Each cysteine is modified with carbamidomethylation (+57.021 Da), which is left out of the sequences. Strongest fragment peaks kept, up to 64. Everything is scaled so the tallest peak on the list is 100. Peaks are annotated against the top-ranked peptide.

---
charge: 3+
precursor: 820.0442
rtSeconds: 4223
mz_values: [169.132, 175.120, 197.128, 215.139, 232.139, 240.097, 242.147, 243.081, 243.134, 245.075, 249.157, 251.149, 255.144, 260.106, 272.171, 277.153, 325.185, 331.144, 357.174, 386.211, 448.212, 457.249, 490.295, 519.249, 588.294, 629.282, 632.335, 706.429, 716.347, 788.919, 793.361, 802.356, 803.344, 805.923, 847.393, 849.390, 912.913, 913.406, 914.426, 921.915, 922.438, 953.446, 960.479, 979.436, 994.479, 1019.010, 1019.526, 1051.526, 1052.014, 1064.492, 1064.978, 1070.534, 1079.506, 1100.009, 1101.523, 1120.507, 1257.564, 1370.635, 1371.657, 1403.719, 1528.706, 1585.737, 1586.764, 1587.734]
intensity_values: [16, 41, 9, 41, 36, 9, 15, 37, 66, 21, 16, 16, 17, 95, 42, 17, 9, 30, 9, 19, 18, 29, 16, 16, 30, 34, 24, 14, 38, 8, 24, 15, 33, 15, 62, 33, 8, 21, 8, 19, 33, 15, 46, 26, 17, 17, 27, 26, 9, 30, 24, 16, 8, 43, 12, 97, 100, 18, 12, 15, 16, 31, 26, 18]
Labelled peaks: 175.120 is y1 | 197.128 is internal TI-H2O | 215.139 is internal TI | 242.147 is internal AGL | 243.081 is b2-NH3 | 245.075 is internal DE | 251.149 is internal IH | 255.144 is y2-NH3 | 260.106 is b2 | 272.171 is y2 | 331.144 is b3 | 357.174 is internal AGLD | 386.211 is y3 | 457.249 is y4 | 588.294 is y5 | 629.282 is y10++ | 716.347 is y6 | 793.361 is y14++ | 847.393 is y7 | 912.913 is y16-H2O++ | 913.406 is y16-NH3++ | 921.915 is y16++ | 960.479 is y8 | 979.436 is y17++ | 1064.492 is y19++ | 1100.009 is y20++ | 1120.507 is y9 | 1257.564 is y10 | 1370.635 is y11 | 1528.706 is y13 | 1585.737 is y14
Candidate peptides:
  MQAGLDEQGGTIHCLMQMANPR - 99%
Molecular formula: C99H164N32O33S4
Calculated monoisotopic mass: 2457.1021 Da
Intensity explained: 62%
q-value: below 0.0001
Species: Dreissena polymorpha
Measured neutral mass: 2457.111 Da

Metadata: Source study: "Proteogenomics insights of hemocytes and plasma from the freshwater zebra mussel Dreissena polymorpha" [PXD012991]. Biological source: Dreissena polymorpha. Proteins were digested with trypsin. Data acquired on Q Exactive.